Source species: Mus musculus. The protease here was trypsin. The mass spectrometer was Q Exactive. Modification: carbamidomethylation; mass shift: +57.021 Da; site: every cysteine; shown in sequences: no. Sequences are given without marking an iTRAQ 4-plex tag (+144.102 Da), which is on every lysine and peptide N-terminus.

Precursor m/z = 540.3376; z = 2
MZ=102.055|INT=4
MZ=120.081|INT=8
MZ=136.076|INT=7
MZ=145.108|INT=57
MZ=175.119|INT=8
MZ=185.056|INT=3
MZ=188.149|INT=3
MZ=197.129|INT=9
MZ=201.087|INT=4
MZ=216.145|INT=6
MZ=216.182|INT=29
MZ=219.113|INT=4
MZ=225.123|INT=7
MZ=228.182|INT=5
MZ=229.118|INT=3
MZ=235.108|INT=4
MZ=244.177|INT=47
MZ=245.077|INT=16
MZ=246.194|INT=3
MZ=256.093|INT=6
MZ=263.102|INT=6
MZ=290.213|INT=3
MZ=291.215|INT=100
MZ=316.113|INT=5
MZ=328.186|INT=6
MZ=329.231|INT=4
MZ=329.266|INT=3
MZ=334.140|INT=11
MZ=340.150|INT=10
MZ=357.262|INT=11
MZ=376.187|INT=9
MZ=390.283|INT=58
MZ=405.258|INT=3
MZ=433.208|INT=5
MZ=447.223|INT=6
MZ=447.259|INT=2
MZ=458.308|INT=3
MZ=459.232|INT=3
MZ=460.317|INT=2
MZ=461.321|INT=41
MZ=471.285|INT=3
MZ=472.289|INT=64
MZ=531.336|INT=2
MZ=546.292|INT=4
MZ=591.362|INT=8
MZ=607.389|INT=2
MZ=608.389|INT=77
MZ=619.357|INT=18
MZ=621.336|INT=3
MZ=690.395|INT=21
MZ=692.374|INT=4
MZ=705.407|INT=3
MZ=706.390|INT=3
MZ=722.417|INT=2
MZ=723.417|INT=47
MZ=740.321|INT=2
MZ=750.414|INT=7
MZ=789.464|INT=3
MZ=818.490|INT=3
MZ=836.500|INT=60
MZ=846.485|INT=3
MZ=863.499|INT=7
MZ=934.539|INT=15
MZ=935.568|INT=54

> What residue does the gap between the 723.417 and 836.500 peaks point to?
The observed gap, 113.083, agrees with the residue mass of leucine or isoleucine (L/I), 113.084.

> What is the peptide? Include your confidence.
VIDFAVK (99%)

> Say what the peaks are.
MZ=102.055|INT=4 ?
MZ=120.081|INT=8 F immonium
MZ=136.076|INT=7 ?
MZ=145.108|INT=57 cleaved tag
MZ=175.119|INT=8 ?
MZ=185.056|INT=3 ?
MZ=188.149|INT=3 ?
MZ=197.129|INT=9 ?
MZ=201.087|INT=4 ?
MZ=216.145|INT=6 ?
MZ=216.182|INT=29 a1
MZ=219.113|INT=4 internal FA
MZ=225.123|INT=7 ?
MZ=228.182|INT=5 ?
MZ=229.118|INT=3 internal ID
MZ=235.108|INT=4 internal DF-CO
MZ=244.177|INT=47 b1
MZ=245.077|INT=16 ?
MZ=246.194|INT=3 ?
MZ=256.093|INT=6 ?
MZ=263.102|INT=6 internal DF
MZ=290.213|INT=3 ?
MZ=291.215|INT=100 y1
MZ=316.113|INT=5 ?
MZ=328.186|INT=6 ?
MZ=329.231|INT=4 ?
MZ=329.266|INT=3 a2
MZ=334.140|INT=11 internal DFA
MZ=340.150|INT=10 ?
MZ=357.262|INT=11 b2
MZ=376.187|INT=9 internal IDF
MZ=390.283|INT=58 y2
MZ=405.258|INT=3 ?
MZ=433.208|INT=5 internal DFAV
MZ=447.223|INT=6 internal IDFA
MZ=447.259|INT=2 ?
MZ=458.308|INT=3 ?
MZ=459.232|INT=3 ?
MZ=460.317|INT=2 ?
MZ=461.321|INT=41 y3
MZ=471.285|INT=3 ?
MZ=472.289|INT=64 b3
MZ=531.336|INT=2 prec-H2O++
MZ=546.292|INT=4 ?
MZ=591.362|INT=8 y4-NH3
MZ=607.389|INT=2 ?
MZ=608.389|INT=77 y4
MZ=619.357|INT=18 b4
MZ=621.336|INT=3 ?
MZ=690.395|INT=21 b5
MZ=692.374|INT=4 ?
MZ=705.407|INT=3 y5-H2O
MZ=706.390|INT=3 y5-NH3
MZ=722.417|INT=2 ?
MZ=723.417|INT=47 y5
MZ=740.321|INT=2 ?
MZ=750.414|INT=7 ?
MZ=789.464|INT=3 b6
MZ=818.490|INT=3 y6-H2O
MZ=836.500|INT=60 y6
MZ=846.485|INT=3 ?
MZ=863.499|INT=7 ?
MZ=934.539|INT=15 ?
MZ=935.568|INT=54 ?

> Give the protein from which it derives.
Electron transfer flavoprotein subunit beta (Etfb, Q9DCW4), residues 13 to 19; number of other genes with the same peptide: 1.

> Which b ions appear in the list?
b1, b2, b3, b4, b5 and b6.

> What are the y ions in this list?
y1, y2, y3, y4, y5 and y6.

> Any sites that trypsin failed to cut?
No, none.